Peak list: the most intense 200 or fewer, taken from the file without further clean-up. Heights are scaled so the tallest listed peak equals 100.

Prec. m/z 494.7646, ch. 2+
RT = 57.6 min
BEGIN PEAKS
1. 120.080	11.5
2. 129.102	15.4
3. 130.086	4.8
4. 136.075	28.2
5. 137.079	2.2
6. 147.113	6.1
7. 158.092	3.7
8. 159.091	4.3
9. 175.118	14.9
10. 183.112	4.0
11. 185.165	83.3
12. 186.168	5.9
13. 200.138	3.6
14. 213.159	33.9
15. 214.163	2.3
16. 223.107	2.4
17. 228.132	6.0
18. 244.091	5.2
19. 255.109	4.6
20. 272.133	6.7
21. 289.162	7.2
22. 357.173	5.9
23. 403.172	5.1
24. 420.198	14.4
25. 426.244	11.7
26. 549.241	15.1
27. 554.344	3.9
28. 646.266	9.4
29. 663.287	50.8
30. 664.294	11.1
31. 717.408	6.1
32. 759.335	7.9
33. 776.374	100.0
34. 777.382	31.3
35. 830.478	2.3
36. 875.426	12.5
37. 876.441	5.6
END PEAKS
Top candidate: LVLNEMNR (almost certain)
Formula: C41H73N13O13S; Matched intensity: 79%; Bonds covered: 7 of 7; From protein: Dipeptidase 1 (Dpep1, P31430); Protein's organism: Rattus norvegicus; Residues the ladder does not order: none
Fragment annotation: y1-NH3 158.092 | y1 175.118 | a2 185.165 | a2 13C 186.168 | internal LN-CO 200.138 | b2 213.159 | b2 13C 214.163 | internal LN 228.132 | internal NE 244.091 | y2-NH3 272.133 | y2 289.162 | internal LNE 357.173 | y3-NH3 403.172 | y3 420.198 | y4 549.241 | y5-NH3 646.266 | y5 663.287 | y5 13C 664.294 | y6-NH3 759.335 | y6 776.374 | y6 13C 777.382 | y7 875.426

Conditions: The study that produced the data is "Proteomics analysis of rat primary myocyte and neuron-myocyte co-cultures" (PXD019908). The specimen is from Rattus norvegicus. For digestion, trypsin was used. Instrument for these spectra: Q Exactive.